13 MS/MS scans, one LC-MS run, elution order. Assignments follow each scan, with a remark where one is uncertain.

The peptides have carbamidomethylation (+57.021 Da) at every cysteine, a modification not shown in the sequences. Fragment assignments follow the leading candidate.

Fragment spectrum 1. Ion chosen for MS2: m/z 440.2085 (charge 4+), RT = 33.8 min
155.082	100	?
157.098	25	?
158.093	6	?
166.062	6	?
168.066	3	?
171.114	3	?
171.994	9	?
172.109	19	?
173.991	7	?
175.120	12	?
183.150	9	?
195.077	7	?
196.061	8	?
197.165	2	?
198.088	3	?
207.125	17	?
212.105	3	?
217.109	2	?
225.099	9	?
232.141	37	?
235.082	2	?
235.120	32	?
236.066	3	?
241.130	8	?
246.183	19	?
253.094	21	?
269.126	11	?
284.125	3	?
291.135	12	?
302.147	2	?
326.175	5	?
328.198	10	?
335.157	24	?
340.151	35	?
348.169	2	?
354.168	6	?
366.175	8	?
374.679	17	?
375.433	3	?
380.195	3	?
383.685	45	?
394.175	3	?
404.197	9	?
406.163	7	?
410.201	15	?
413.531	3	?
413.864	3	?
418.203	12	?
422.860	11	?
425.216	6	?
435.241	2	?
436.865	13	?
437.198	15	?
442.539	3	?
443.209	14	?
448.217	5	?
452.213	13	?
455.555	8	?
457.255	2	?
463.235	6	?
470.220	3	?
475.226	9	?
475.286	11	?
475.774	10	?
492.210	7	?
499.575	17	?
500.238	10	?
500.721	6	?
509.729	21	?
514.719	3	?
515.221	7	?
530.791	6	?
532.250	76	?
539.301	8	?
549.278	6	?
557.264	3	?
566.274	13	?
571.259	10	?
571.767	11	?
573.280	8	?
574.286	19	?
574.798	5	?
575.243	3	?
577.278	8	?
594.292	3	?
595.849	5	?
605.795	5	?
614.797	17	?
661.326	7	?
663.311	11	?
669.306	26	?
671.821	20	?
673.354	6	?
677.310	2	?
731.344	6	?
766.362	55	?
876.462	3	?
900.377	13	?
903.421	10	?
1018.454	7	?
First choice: unassigned
Observed mass: 1756.805 Da

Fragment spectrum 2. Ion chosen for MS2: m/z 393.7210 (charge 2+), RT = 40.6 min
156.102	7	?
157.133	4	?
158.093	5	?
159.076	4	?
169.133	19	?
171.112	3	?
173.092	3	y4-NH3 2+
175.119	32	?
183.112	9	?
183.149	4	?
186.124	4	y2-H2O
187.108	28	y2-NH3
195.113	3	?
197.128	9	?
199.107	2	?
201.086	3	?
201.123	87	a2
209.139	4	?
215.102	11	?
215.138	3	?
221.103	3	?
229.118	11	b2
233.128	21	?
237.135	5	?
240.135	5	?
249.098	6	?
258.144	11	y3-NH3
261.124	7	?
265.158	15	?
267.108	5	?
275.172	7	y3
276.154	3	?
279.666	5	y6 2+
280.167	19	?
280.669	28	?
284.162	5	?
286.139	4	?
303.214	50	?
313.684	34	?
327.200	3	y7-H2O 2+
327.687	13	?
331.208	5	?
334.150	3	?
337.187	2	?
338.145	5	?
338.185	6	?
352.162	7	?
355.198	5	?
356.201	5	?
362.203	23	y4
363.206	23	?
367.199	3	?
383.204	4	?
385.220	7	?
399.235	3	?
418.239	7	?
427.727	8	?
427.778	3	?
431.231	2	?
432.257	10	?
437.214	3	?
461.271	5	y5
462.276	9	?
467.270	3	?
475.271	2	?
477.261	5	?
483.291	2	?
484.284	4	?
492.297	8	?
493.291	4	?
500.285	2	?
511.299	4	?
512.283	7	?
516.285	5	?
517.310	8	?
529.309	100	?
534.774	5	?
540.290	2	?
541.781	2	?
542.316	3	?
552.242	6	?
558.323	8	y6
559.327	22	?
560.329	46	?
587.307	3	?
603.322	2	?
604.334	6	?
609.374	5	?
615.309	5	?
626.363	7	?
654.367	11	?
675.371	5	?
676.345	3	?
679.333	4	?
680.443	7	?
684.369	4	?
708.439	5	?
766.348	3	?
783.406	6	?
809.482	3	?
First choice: DIPVSAGK
P(correct): 0.60
Competing matches: nothing close
Observed mass: 785.427 Da
Further peaks fit a co-eluting peptide: IDVAEHVDKR (3+, m/z 394.55): y1 175.12, y2 303.21, y3 418.24, y4 517.31, y5 654.37, y6 783.41

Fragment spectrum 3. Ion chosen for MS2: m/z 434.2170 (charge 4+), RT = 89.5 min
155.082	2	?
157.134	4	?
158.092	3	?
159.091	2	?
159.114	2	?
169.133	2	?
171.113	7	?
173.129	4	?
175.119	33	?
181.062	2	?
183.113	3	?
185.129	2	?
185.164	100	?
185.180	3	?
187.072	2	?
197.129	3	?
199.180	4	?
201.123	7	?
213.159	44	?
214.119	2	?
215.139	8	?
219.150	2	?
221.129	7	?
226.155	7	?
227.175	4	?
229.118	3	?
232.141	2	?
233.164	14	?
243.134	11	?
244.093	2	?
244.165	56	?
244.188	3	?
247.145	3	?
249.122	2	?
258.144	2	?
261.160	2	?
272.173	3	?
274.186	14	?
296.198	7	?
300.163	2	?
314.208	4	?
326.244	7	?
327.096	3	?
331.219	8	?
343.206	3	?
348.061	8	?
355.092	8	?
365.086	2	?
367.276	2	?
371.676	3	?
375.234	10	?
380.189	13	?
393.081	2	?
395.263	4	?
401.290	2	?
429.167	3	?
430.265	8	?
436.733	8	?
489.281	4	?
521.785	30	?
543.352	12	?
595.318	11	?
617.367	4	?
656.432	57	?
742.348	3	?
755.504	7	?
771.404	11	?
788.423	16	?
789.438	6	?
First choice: no peptide assigned
Observed mass: 1732.839 Da
Seems to contain ions of: LVLLSVPK (2+, m/z 434.80): b2 213.16, y2 244.17, b3 326.24, y4 430.27, y5 543.35, y6 656.43, y7 755.50

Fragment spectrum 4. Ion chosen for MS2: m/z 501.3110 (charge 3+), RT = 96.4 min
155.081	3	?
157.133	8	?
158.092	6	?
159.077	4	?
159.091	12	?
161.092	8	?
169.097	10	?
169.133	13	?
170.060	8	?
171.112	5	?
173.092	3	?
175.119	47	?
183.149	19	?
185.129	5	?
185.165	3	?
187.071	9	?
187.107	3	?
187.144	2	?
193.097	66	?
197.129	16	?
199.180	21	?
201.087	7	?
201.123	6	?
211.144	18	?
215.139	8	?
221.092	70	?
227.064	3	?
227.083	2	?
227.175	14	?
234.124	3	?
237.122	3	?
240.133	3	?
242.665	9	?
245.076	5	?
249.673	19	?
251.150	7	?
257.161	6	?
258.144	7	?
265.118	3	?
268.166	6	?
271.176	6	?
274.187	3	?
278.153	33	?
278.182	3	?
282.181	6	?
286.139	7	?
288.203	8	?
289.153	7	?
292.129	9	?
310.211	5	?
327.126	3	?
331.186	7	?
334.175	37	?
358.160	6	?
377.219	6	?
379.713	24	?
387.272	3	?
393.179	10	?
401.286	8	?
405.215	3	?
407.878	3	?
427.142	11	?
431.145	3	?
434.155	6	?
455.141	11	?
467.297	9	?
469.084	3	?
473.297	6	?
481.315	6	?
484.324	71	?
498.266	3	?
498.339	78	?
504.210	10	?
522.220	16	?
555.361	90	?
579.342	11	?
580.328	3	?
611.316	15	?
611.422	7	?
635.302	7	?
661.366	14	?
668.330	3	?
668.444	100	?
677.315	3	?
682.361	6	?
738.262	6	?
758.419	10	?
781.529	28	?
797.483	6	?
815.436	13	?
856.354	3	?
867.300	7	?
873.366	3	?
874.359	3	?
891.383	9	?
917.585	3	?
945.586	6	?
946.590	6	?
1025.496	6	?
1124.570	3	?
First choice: no reliable match
Observed mass: 1500.911 Da
Seems to contain ions of: EKGENFGEIPLLR (3+, m/z 501.27): y1 175.12, b2 258.14, y2 288.20, y3 401.29, y4 498.34, y5 611.42, y7 797.48, b8 891.38

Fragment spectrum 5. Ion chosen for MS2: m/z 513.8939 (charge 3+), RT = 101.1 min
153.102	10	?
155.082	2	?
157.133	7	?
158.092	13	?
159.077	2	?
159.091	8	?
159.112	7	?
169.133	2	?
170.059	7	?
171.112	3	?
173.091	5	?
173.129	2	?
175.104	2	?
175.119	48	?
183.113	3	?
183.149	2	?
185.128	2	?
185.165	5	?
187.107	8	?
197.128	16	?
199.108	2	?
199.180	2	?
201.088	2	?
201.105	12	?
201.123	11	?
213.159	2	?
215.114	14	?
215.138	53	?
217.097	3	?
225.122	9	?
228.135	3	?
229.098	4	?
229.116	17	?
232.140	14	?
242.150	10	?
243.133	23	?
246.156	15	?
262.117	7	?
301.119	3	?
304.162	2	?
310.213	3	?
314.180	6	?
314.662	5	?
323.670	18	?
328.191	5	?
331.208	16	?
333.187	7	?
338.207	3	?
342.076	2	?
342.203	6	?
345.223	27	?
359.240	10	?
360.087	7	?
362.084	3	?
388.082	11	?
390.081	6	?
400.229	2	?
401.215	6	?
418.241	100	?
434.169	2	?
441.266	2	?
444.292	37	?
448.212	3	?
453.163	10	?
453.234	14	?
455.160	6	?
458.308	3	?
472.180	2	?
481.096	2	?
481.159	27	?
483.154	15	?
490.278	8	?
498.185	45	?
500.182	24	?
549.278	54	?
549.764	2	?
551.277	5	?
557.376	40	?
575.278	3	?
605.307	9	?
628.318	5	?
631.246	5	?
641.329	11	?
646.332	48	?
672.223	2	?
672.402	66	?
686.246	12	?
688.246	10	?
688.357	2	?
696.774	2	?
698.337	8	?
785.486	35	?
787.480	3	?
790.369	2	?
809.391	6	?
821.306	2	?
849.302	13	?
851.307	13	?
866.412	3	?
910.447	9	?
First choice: unidentified
Observed mass: 1538.660 Da
Seems to contain ions of: ELIDLVVAR (2+, m/z 514.31): y1 175.12, b2 243.13, y2 246.16, y3 345.22, y4 444.29, y5 557.38, y6 672.40, y7 785.49

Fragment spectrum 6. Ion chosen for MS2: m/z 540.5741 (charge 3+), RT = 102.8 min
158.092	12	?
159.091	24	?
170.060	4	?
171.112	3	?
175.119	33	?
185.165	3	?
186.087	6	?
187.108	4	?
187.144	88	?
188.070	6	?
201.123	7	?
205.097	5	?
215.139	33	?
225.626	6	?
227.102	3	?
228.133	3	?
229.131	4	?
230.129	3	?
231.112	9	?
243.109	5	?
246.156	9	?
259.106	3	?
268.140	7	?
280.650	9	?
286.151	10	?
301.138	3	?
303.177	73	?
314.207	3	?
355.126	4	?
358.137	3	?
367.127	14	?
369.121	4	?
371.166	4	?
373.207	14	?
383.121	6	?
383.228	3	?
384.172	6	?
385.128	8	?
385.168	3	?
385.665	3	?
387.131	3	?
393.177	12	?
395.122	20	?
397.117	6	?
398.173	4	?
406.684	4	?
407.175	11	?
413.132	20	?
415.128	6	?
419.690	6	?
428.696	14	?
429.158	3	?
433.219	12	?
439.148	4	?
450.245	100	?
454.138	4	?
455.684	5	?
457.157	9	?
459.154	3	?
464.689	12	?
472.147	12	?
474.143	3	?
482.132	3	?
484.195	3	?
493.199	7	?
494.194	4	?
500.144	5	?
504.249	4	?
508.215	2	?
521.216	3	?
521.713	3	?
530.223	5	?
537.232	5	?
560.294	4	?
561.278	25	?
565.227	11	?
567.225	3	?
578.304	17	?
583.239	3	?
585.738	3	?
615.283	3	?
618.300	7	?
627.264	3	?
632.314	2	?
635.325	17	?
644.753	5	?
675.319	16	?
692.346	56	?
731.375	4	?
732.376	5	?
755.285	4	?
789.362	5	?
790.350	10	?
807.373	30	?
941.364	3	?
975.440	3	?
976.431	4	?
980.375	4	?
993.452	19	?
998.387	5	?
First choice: no confident match
Observed mass: 1618.700 Da

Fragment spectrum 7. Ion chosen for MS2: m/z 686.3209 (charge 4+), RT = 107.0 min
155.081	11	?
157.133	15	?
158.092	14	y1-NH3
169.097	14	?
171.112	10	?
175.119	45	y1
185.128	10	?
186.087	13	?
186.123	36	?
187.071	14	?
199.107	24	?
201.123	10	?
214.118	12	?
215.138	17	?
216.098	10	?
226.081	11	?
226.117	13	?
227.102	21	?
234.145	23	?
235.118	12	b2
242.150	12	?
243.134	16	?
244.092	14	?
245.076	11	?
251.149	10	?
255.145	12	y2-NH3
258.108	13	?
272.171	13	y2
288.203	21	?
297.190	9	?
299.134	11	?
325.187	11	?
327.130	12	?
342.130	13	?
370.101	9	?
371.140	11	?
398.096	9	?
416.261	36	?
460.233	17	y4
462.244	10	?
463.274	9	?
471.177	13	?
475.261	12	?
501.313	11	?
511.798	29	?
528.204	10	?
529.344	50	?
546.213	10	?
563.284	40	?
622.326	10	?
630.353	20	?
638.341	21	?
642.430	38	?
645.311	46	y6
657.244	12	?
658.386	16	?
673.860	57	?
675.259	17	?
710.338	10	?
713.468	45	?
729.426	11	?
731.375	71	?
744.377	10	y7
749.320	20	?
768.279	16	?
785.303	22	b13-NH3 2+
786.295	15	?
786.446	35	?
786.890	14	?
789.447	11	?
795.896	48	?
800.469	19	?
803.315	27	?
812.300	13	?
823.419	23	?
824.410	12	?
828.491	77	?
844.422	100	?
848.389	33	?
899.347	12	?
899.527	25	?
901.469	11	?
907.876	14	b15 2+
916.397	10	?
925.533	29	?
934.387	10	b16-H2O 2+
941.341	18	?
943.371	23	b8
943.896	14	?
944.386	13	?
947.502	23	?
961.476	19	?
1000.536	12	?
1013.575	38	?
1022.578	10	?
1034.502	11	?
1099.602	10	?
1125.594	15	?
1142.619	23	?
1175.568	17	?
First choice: HPDATYEEFQAHCVEALVGQGMPR
P(correct): 0.70
Competing matches: nothing close
Observed mass: 2741.254 Da
Further peaks fit a co-eluting peptide: QSGASDEQLENADALLQLR (3+, m/z 686.67): b2 216.10, y2 288.20, y3 416.26, y4 529.34, b6 546.21, y5 642.43, b7 675.26, y6 713.47, b8 803.32, y7 828.49, y8 899.53, b9 916.40, y9 1013.58, y10 1142.62

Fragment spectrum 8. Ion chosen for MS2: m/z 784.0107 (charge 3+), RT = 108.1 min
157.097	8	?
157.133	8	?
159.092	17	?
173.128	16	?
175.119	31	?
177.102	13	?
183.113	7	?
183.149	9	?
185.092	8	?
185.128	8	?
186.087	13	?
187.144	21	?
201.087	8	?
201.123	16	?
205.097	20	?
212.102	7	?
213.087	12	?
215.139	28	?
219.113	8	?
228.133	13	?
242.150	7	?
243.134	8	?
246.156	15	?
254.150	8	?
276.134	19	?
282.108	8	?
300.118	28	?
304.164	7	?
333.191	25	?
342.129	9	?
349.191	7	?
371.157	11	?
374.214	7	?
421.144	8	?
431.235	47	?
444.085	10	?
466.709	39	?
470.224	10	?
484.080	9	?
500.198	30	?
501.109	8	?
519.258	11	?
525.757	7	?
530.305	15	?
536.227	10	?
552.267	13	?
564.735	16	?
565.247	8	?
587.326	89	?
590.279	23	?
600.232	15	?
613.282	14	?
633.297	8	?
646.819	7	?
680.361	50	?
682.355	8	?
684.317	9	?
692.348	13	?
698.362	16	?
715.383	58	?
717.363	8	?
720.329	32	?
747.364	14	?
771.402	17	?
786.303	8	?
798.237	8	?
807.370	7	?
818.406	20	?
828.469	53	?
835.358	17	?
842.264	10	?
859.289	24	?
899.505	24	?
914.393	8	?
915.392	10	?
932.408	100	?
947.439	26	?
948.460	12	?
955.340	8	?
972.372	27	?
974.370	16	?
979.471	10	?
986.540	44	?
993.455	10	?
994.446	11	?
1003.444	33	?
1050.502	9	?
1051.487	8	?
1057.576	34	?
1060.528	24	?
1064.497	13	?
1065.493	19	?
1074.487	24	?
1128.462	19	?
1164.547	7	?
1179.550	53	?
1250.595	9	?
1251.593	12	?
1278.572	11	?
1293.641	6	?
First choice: no peptide assigned
Observed mass: 2349.010 Da
Seems to contain ions of: KPEDPIPSDAEIASALQGVGQAR (3+, m/z 783.74): y1 175.12, y2 246.16, y3 374.21, y4 431.24, b4 470.22, y5 530.31, y6 587.33, b6 680.36, y7 715.38, y8 828.47, y9 899.51, b9 979.47, y10 986.54, y11 1057.58, b11 1179.55

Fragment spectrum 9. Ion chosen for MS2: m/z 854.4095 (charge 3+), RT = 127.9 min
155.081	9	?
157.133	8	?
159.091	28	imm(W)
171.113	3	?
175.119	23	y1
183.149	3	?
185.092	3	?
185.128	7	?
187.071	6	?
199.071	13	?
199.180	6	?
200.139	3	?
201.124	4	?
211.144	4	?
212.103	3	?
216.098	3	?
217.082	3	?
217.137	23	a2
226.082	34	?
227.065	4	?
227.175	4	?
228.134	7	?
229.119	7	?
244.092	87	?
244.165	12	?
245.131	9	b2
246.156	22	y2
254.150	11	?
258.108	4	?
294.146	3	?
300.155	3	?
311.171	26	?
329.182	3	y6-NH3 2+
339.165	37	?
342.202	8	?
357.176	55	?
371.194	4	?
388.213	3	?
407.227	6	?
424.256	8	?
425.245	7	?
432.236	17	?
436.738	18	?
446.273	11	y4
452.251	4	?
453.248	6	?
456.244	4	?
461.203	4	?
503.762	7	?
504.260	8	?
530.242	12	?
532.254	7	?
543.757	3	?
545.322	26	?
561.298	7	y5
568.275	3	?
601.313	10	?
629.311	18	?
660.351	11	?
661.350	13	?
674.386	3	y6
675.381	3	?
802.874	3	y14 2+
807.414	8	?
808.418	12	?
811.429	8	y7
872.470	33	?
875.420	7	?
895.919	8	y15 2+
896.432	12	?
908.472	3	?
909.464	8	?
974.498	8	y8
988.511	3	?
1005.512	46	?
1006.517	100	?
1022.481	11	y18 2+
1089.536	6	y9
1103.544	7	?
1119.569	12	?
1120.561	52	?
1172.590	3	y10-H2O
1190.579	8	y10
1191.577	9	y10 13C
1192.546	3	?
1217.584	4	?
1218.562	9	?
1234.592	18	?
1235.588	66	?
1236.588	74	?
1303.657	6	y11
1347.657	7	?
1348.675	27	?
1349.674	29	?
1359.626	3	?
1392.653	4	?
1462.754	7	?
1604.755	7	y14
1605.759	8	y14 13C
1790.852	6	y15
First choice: MIWSPGVWGEDITDYHIDSLAR
P(correct): 0.99
Competing matches: nothing close
Precursor mass error: +0.4 ppm
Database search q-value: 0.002
Observed mass: 2560.207 Da
Order taken from the database: M1-I2, W3-S4, P5-V7, G9-D11, S19-L20

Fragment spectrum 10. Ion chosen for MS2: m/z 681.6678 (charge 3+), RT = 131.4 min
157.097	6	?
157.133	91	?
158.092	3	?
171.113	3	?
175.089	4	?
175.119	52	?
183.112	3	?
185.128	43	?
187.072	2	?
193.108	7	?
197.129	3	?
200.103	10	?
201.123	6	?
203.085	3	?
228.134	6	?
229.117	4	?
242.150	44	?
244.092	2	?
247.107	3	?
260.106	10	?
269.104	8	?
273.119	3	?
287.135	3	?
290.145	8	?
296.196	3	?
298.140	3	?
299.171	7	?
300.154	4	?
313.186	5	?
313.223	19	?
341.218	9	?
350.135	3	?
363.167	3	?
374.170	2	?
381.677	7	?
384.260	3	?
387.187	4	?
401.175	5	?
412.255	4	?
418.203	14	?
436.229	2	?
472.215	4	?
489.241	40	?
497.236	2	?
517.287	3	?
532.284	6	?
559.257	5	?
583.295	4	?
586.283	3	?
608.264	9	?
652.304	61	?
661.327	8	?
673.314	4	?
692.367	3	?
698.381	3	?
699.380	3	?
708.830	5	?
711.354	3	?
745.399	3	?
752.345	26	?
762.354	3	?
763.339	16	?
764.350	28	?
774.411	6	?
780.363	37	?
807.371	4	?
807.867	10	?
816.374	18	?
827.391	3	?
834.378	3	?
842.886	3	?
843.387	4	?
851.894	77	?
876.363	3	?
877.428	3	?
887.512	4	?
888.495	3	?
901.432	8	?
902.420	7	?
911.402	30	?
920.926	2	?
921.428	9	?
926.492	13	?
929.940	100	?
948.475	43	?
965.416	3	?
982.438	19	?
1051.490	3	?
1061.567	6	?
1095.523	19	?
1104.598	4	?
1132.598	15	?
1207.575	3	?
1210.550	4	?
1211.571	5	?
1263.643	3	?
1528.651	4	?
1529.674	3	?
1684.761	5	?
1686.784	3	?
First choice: no confident match
Observed mass: 2041.982 Da

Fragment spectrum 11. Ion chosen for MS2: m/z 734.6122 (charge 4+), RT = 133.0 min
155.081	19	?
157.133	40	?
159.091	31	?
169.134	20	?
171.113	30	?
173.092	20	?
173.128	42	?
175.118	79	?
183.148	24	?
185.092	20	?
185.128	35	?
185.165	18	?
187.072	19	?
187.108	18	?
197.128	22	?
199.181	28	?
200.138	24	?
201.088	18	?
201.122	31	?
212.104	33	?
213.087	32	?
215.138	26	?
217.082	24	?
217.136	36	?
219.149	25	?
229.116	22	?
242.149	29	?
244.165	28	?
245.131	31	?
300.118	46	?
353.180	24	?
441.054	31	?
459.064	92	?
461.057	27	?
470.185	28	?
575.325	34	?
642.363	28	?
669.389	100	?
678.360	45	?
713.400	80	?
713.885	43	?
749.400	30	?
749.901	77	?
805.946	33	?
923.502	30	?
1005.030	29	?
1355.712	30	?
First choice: unassigned
Observed mass: 2934.420 Da

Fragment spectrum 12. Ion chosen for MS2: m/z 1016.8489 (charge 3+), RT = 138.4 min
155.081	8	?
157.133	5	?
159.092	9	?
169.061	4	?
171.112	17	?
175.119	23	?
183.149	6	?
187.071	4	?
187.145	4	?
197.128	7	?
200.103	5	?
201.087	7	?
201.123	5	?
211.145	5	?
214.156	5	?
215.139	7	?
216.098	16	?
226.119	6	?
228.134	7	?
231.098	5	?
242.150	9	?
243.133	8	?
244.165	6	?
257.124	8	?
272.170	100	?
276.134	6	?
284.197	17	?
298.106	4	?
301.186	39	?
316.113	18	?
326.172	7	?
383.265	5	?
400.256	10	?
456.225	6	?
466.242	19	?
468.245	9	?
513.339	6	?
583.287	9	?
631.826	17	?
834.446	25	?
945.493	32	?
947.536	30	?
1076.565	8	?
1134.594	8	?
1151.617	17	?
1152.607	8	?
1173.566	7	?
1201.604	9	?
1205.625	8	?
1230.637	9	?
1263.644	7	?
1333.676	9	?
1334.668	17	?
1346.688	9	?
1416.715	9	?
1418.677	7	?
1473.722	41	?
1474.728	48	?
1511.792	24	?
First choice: none found
Observed mass: 3047.525 Da

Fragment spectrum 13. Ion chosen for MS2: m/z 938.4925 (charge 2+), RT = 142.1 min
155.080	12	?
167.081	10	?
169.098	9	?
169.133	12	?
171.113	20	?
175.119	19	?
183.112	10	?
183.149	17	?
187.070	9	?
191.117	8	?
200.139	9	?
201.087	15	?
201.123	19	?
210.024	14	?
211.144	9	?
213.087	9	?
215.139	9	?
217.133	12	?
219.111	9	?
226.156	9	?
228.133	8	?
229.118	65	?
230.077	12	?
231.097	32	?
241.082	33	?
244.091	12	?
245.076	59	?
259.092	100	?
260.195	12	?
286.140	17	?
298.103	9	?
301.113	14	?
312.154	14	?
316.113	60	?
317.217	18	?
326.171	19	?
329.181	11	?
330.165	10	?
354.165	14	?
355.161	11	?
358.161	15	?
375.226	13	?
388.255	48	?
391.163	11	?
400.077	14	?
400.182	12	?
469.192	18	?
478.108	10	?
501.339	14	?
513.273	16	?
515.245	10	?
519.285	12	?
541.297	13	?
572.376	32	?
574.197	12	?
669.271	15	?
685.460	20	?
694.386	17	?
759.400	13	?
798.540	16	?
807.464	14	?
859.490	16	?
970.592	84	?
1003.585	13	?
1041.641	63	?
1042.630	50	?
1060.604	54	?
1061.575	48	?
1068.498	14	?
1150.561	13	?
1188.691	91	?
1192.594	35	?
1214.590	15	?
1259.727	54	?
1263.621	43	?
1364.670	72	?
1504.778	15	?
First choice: no reliable match
Observed mass: 1874.970 Da
Seems to contain ions of: EEIDEAFAGDIIALAGLK (2+, m/z 937.99): b2 259.09, y2 260.20, y3 317.22, y4 388.26, y5 501.34, y6 572.38, y7 685.46, y8 798.54, y10 970.59, y12 1188.69, y13 1259.73

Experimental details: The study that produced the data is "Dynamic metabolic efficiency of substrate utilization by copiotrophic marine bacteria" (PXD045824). The study covers Alteromonas macleodii and Ruegeria pomeroyi DSS-3. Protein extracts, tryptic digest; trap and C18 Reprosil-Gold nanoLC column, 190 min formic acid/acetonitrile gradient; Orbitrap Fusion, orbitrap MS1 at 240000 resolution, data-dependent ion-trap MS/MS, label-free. The protease used was trypsin. The peptides were measured on Orbitrap Fusion.